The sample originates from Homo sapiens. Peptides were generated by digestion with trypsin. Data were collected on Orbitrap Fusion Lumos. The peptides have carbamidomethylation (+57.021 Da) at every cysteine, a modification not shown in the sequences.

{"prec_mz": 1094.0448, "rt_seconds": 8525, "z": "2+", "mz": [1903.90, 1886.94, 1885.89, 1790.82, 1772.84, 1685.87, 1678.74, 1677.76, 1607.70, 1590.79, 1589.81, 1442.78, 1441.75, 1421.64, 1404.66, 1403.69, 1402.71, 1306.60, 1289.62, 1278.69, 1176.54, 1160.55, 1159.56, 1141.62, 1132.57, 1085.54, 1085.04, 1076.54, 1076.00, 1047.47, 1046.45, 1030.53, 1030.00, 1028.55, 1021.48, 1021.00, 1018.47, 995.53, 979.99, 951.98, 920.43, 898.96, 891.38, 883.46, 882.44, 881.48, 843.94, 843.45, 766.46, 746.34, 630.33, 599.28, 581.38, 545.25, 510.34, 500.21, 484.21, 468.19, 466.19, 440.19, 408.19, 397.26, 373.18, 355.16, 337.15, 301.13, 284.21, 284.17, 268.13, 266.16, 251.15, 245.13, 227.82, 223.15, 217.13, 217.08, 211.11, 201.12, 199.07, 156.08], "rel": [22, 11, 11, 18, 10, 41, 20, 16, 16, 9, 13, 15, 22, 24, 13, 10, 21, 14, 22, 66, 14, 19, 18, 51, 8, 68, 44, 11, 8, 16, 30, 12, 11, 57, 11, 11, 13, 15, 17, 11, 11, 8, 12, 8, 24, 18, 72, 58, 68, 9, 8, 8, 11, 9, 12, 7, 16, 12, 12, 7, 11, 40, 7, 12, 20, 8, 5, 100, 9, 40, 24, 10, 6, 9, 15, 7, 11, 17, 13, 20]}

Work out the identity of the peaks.
ion	m/z
y2	284.17
y3	397.26
y4	510.34
y5	581.38
y7	766.46
y8	881.48
y9	1028.55
y10	1141.62
y11	1278.69
y12	1441.75
y14	1685.87
y14^2	843.45
y17^2	979.99
b4	373.18
b7	746.34
b9	1046.45
b10	1159.56
b11	1306.60
b12	1421.64
b15	1677.76
b16	1790.82
b17	1903.90
b18^2	1021.00
y2-H2O	266.16
y15-H2O^2	898.96
b2-H2O	211.11
b3-H2O	268.13
b4-H2O	355.16
b5-H2O	484.21
b8-H2O	891.38
b16-H2O	1772.84
b17-H2O	1885.89
a2	201.12
parent-H2O^2	1085.04
parent-NH3^2	1085.54
internal SE-H2O	199.07
internal SE	217.08
internal PF-CO	217.13
internal HL-CO	223.15
internal PF	245.13
internal HL	251.15
internal YH	301.13
internal PFY	408.19
internal PFYH	545.25
y14^2 13C	843.94

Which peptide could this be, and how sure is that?
EVGSEPFYHLFDGQALLHK (secure)

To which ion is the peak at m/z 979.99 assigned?
The peak at m/z 979.99 is assigned to y17^2, which represents the last 17 residues (GSEPFYHLFDGQALLHK), charge 2+.

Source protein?
Retinoid isomerohydrolase (RPE65, Q16518), residues 51 to 69.

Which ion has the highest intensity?
Ion y2 is the peak at m/z 284.17: the last 2 residues (HK), charge 1+.

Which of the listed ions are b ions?
b4, b7, b9, b10, b11, b12, b15, b16, b17 and b18.